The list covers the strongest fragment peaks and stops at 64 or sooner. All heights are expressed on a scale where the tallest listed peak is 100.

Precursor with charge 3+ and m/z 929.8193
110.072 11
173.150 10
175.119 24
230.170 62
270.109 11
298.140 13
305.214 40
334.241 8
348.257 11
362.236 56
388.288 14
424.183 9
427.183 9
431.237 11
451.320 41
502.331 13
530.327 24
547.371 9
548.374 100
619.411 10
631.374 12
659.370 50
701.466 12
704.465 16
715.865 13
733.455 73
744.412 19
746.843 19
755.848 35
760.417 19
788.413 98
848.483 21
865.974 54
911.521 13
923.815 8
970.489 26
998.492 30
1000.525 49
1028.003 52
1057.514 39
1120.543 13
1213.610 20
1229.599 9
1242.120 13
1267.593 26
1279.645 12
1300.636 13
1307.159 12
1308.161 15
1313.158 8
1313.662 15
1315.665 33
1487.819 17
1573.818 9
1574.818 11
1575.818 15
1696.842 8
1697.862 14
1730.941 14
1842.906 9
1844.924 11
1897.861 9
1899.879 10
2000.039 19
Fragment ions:
- int(PGD), 270.11
- int(PAE), 298.14
- whole tag, 305.21
- a1, 334.24
- b1, 362.24
- int(PAEE), 427.18
- y1, 451.32
- a3, 502.33
- b3, 530.33
- y2, 548.37
- y3, 619.41
- a4, 631.37
- b4, 659.37
- y5, 733.46
- y12 2+, 744.41
- a5, 760.42
- b5, 788.41
- y6, 848.48
- y15 2+, 865.97
- precursor-H2O 3+, 923.82
- b17 2+, 970.49
- y18 2+, 1000.53
- b18 2+, 1028.00
- b8, 1057.51
- b21 2+, 1120.54
- y22 2+, 1213.61
- b10, 1229.60
- b11, 1300.64
- y12, 1487.82
- y15, 1730.94
- y18, 2000.04
Putative IDs:
1) [TMTpro]-GPAEEPGDATAPGTRLDDGGAPK[TMTpro] [99%]
Modifications: a TMTpro tag on the N-terminus and a TMTpro tag on K23; Calculated monoisotopic mass: 2786.4332 Da; Mass error: +1.0 ppm; Intensity explained: 64%; Measured neutral mass: 2786.436 Da

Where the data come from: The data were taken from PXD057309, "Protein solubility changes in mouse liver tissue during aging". Sampled organism(s): Mus musculus. The study examines how protein solubility changes in mouse liver with age, profiling soluble and insoluble (insolubilome) protein fractions. Liver tissue fractions from mice of different ages were TMT 18-plex labelled, pooled and fractionated, so each run holds all conditions. Recorded for this sample: run type: fraction series; material: liver; fraction: 15. Digestion enzyme: trypsin. These are HCD spectra acquired on Orbitrap Exploris 480.